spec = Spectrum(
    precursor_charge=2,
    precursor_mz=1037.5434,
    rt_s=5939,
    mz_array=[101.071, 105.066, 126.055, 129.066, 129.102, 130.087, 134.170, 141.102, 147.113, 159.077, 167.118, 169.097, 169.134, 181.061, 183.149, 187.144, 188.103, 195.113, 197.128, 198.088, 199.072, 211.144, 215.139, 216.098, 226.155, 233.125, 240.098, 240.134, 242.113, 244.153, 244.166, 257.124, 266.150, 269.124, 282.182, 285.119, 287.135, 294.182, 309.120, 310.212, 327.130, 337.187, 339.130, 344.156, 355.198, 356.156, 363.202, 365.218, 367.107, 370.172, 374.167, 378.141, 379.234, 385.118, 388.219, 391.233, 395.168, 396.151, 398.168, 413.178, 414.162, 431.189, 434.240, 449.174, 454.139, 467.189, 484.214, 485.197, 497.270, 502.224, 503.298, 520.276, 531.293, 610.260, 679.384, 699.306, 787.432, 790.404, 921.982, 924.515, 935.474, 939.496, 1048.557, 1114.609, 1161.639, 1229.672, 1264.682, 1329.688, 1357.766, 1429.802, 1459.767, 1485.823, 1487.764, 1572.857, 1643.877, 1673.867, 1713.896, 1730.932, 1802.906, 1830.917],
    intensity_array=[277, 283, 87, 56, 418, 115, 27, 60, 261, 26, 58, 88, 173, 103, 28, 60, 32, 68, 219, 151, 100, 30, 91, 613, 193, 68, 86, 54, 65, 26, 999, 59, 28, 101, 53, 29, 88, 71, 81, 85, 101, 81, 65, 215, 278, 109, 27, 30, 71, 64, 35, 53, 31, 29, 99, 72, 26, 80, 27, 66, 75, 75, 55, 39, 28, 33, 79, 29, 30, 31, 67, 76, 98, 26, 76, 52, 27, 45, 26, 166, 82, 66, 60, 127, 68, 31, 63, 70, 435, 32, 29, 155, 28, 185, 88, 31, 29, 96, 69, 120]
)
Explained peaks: 147.113 is y1 +K; 244.166 is y2 +P; 520.276 is y4 +FE; 935.474 is y7 +RQM; 1048.557 is y8 +L; 1161.639 is y9 +L; 1357.766 is y11 +PV; 679.384 is y11(2+); 1485.823 is y13 +GA; 1572.857 is y14 +S; 1730.932 is y16 +SA; 216.098 is b2 +SQ; 344.156 is b3 +Q; 431.189 is b4 +S; 502.224 is b5 +A; 1830.917 is b17; 129.102 is y1-H2O; 130.087 is y1-NH3; 226.155 is y2-H2O; 355.198 is y3-H2O; 1713.896 is y16-NH3; 198.088 is b2-H2O; 199.072 is b2-NH3; 327.130 is b3-NH3; 413.178 is b4-H2O; 414.162 is b4-NH3; 484.214 is b5-H2O; 485.197 is b5-NH3; 699.306 is b8-H2O; 188.103 is a2; 129.066 is GA internal; 141.102 is AP-CO internal; 159.077 is SA internal; 169.097 is AP internal; 169.134 is PV-CO internal; 197.128 is PV internal; 257.124 is QQ internal; 269.124 is QSA-H2O internal; 287.135 is QSA internal; 310.212 is PVL internal; 374.167 is QSAS internal; 101.071 is imm. Q
Leading candidate: SQQSASGAPVLLRQMFEPK
Confidence: confident
Other candidates: nothing close
Modifications: none | Calculated mass: 2073.0677 Da | Precursor mass error: +2.2 ppm | Intensity explained: 65% | Backbone bonds with an ion: 12 of 18 | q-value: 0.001 | From protein: Persulfide dioxygenase ETHE1, mitochondrial (Ethe1, Q9DCM0) | Location: 14-32 | Precursor neutral mass: 2073.072 Da | Peptide ends: one end was not made by the enzyme | Order not shown by the fragments: S1-Q2, G7-A8, P9-V10, R13-M15, F16-E17

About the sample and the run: Source species: Mus musculus. Experimental condition: fraction: SAX fraction pH 11. The protease used was trypsin. Fragmentation = HCD.